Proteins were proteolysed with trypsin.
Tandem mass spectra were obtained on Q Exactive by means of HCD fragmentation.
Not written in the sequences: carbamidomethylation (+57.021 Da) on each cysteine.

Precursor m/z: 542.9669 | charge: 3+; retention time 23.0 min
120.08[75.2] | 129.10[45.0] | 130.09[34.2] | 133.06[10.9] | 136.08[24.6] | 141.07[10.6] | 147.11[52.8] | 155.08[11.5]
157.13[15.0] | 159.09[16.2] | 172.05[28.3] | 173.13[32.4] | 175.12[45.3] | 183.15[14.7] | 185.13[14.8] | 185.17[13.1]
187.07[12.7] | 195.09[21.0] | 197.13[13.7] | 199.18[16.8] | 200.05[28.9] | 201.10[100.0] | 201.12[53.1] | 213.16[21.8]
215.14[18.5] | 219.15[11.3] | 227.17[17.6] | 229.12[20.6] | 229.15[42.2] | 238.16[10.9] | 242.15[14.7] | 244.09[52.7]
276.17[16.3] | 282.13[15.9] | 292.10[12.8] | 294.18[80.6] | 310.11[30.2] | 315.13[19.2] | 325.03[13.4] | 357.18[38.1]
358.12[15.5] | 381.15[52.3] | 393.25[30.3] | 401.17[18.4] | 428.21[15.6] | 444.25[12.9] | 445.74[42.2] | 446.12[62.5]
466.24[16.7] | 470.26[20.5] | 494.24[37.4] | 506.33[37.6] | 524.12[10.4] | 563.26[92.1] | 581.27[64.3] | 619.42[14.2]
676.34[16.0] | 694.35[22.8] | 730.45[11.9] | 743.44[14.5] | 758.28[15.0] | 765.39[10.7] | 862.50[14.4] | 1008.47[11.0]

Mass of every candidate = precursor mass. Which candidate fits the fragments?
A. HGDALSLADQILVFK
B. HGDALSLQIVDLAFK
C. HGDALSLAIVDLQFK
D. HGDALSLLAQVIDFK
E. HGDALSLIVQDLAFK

The peptide is HGDALSLADQILVFK (A). Tally of matched b and y ions: 15 for A, 8 for B, 10 for C, 8 for D and 8 for E.

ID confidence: near certain
Assignments: 120.08 is imm F | 129.10 is y1-H2O | 130.09 is y1-NH3 | 147.11 is y1 | 157.13 is internal AL-CO | 173.13 is internal LS-CO | 185.13 is internal AL | 185.17 is internal LV-CO | 187.07 is internal DA | 195.09 is b2 | 197.13 is y3 2+ | 199.18 is internal IL-CO | 201.12 is internal LS | 213.16 is internal LV | 227.17 is internal IL | 242.15 is internal QI | 244.09 is internal DQ | 276.17 is y2-H2O | 282.13 is b6-H2O 2+ | 292.10 is b3-H2O | 294.18 is y2 | 310.11 is b3 | 315.13 is internal ADQ | 357.18 is internal DQI | 381.15 is b4 | 393.25 is y3 | 428.21 is internal LADQ | 466.24 is a5 | 470.26 is internal DQIL | 494.24 is b5 | 506.33 is y4 | 563.26 is b6-H2O | 581.27 is b6 | 619.42 is y5 | 676.34 is b7-H2O | 694.35 is b7 | 730.45 is y6-NH3 | 765.39 is b8 | 862.50 is y7 | 1008.47 is b10